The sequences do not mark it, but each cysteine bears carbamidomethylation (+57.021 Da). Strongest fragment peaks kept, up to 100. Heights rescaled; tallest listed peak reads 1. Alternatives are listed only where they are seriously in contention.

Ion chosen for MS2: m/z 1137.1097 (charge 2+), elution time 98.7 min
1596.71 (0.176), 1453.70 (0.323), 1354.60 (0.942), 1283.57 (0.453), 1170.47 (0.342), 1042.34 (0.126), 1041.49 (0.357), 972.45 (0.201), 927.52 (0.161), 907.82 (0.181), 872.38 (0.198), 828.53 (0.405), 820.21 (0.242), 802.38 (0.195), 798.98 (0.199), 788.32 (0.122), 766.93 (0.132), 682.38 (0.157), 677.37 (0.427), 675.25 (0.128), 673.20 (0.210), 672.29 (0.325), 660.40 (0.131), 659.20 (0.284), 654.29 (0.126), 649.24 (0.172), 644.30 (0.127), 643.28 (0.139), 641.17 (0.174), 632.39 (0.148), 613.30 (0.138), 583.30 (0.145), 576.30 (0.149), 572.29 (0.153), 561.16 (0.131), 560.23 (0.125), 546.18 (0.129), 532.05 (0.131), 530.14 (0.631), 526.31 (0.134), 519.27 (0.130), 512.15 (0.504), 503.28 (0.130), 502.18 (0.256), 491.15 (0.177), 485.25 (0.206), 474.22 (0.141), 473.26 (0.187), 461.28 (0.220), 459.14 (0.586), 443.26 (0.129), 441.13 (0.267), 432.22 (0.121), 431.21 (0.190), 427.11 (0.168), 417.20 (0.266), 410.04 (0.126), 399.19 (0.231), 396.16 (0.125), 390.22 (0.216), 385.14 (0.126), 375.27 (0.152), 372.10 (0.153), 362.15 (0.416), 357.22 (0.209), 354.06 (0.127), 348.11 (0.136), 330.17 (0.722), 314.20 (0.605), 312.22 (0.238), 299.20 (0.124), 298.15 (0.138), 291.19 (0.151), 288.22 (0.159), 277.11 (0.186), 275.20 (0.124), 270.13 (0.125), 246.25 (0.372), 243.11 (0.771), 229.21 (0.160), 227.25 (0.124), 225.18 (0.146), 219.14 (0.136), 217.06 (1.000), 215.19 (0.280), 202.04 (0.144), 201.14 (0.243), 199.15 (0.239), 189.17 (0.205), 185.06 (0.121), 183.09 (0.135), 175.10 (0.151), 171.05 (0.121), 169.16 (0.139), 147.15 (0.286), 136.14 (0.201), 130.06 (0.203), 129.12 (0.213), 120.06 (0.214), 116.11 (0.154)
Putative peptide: SELEAFE[Methyl]VALENVRPTVEVK
ID confidence: 0.90
Alternative assignments: nothing close
PTMs: methylation on E7
Molecular formula: C101H165N25O34
Theoretical neutral mass: 2272.1951 Da
Precursor mass error: +4.3 ppm
Neutral mass: 2272.205 Da
Matched peaks:
- b2+, 217.06
- y12+, 1354.60
- b3+, 330.17
- b5+, 530.14
- b4+, 459.14
- b5-H2O+, 512.15
- y11+, 1283.57
- b6+, 677.37
- y7+, 828.53
- y2+, 246.25
- y9+, 1041.49
- y10+, 1170.47
- y6+, 672.29
- y13+, 1453.70
- y1+, 147.15
- b6-H2O+, 659.20
- b4-H2O+, 441.13
- a5+, 502.18
- b7+, 820.21
- imm. F, 120.06
- b9-H2O+ or y17++, 972.45
- y14++, 798.98
- y15++, 872.38
- b7-H2O+, 802.38
- a4+, 431.21
- y14+, 1596.71
- a6+, 649.24
- y8+, 927.52
- y3+, 375.27
- b6-H2O+ 13C, 660.40
- y6-H2O+, 654.29
- y9+ 13C, 1042.34

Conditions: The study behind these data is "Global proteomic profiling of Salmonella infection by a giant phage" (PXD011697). The sample was prepared from Salmonella phage SPN3US. The sample: material: cells; medium: M9CA medium with glucose. Digest: trypsin. Recorded on Orbitrap Fusion Lumos. Fragment masses are of low resolution, good to about 0.5 m/z.